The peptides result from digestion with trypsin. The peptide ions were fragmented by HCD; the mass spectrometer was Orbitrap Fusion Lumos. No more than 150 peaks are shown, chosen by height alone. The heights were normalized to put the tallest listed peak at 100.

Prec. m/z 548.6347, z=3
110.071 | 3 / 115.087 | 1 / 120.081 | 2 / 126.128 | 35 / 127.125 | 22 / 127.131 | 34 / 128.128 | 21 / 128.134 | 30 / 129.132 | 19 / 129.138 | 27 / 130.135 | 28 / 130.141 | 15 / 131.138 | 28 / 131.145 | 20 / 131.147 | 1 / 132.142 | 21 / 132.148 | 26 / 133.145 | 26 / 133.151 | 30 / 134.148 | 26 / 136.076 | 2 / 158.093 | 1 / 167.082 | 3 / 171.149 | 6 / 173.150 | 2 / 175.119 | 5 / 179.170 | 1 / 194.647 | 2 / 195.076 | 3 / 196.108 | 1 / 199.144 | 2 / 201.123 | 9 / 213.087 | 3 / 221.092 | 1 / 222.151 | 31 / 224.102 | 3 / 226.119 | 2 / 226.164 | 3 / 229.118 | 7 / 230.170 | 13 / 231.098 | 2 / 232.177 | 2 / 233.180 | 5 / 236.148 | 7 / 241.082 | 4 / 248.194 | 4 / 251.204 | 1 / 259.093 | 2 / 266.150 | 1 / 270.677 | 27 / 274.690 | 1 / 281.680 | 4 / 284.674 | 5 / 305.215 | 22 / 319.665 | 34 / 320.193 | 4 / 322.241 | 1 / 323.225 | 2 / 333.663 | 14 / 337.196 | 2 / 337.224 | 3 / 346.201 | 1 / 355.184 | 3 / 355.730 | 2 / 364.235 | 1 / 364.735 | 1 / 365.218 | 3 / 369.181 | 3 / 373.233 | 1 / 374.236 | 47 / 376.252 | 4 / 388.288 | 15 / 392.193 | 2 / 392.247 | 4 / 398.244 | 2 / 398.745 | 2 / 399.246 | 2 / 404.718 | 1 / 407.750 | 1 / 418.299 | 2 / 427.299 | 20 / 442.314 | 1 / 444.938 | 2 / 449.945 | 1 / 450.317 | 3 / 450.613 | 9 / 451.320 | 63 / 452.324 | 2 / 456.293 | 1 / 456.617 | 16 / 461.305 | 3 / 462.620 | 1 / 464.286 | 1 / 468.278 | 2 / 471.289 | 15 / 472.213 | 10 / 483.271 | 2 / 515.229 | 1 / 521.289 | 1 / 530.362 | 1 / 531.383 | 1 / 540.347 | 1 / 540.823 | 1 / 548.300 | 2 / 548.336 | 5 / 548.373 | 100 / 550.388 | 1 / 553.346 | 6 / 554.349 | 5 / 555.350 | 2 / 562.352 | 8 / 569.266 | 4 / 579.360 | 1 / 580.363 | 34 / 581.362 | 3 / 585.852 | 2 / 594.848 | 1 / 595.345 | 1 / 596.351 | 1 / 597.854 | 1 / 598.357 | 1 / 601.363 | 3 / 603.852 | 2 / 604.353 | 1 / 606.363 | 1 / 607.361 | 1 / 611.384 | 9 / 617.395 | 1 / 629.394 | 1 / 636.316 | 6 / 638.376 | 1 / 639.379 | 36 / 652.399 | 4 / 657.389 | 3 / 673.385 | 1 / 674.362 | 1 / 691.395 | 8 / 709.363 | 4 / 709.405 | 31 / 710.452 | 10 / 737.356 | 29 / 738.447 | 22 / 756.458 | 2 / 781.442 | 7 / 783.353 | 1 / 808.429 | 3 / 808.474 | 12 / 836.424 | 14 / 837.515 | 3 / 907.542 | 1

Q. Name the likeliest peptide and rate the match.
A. [TMTpro]-S[Phospho]PPAVVEEK[TMTpro]
Match probability: 0.99

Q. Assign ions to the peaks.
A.
126.128,reporter
127.125,reporter
127.131,reporter
128.128,reporter
128.134,reporter
129.132,reporter
129.138,reporter
130.135,reporter
130.141,reporter
131.138,reporter
131.145,reporter
131.147,reporter
132.142,reporter
132.148,reporter
133.145,reporter
133.151,reporter
134.148,reporter
226.164,y1++
266.150,internal-PPA
281.680,y2-H2O++
305.215,tag ion
346.201,y3-H2O++
365.218,internal-PPAV
451.320,y1
452.324,y1 13C
464.286,internal-PPAVV
471.289,b2-H3PO4
472.213,b1
562.352,y2-H2O
569.266,b2
580.363,y2
581.362,y2 13C
639.379,b4-H3PO4
691.395,y3-H2O
709.363,a4
709.405,y3
737.356,b4
738.447,b5-H3PO4
808.429,a5
808.474,y4
836.424,b5
837.515,b6-H3PO4
907.542,y5

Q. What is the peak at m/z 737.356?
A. The annotation at m/z 737.356 is b4, which stands for the first 4 residues (SPPA), charge 1+.

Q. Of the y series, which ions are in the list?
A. y1, y2, y3, y4 and y5.